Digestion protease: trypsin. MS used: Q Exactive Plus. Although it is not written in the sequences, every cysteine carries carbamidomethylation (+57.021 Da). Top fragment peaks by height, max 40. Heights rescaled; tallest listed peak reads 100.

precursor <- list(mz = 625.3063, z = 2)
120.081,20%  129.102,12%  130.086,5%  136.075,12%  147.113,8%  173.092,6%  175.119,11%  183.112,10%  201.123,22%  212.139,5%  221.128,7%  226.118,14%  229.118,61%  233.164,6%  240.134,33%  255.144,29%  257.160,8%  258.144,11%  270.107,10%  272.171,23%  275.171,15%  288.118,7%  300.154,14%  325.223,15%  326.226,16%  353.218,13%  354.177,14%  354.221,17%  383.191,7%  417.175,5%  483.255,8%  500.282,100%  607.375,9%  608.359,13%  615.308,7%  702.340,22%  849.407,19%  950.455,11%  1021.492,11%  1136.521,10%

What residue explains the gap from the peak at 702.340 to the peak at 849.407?
A gap of 147.067 fits phenylalanine (F), residue mass 147.068.

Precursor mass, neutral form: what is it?
The neutral mass is 1248.598 Da, from (m/z − 1.00728) × 2.

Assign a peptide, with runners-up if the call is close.
#1 IDATFSDPQQK	0.99

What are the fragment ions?
120.081 (imm F), 129.102 (y1-18), 130.086 (y1-17), 147.113 (y1), 173.092 (int. AT), 201.123 (a2), 226.118 (int. PQ), 229.118 (b2), 257.160 (y2-18), 258.144 (y2-17), 270.107 (int. DAT-18), 275.171 (y2), 288.118 (int. DAT), 300.154 (b3), 354.177 (int. PQQ), 383.191 (b4-18), 483.255 (y4-17), 500.282 (y4), 615.308 (y5), 702.340 (y6), 849.407 (y7), 950.455 (y8), 1021.492 (y9), 1136.521 (y10)

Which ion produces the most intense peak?
The ion at m/z 500.282 is y4, corresponding to the last 4 residues (PQQK), charge 1+.

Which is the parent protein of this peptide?
Lipoprotein, type 6 (PHATRDRAFT_54971, B7G935), residues 81 to 91.

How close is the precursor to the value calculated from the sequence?
Error in ppm: -0.5 (calculated m/z 625.3066).

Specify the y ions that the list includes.
y1, y2, y4, y5, y6, y7, y8, y9 and y10.